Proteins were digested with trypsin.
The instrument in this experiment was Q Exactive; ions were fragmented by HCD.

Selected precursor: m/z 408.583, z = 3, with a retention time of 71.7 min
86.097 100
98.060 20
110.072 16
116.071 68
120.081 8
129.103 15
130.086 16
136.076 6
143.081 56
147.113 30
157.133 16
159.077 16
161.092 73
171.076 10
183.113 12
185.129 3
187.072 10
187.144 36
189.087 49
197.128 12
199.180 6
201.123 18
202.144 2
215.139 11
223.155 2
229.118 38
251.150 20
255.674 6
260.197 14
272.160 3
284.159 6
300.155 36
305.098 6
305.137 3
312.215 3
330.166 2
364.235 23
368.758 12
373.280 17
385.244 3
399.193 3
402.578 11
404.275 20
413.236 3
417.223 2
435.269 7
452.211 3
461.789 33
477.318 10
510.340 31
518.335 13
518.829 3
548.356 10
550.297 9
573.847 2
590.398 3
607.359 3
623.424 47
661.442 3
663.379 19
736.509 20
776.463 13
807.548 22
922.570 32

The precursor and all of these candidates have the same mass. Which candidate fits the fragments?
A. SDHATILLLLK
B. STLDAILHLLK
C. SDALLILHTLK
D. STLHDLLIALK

The peptide is STLDAILHLLK (B).

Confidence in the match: near certain, 99%
What each peak is:
86.097	imm. L/I
110.072	imm. H
129.103	y1-18
130.086	y1-17
147.113	y1
157.133	internal-AI-28
159.077	internal-DA-28
161.092	a2
171.076	b2-18
185.129	internal-AI
187.072	internal-DA
187.144	y3(2+)
189.087	b2
197.128	internal-TL-18
201.123	internal-LD-28
215.139	internal-TL
223.155	internal-LH-28
229.118	internal-LD
251.150	internal-LH
255.674	y4(2+)
260.197	y2
284.159	b3-18
300.155	internal-LDA
312.215	y5(2+)
330.166	internal-TLD
364.235	internal-ILH
368.758	y6(2+)
373.280	y3
402.578	parent-18(3+)
404.275	y7(2+)
435.269	internal-AILH
461.789	y8(2+)
477.318	internal-ILHL
510.340	y4
518.335	y9(2+)
623.424	y5
736.509	y6
807.548	y7
922.570	y8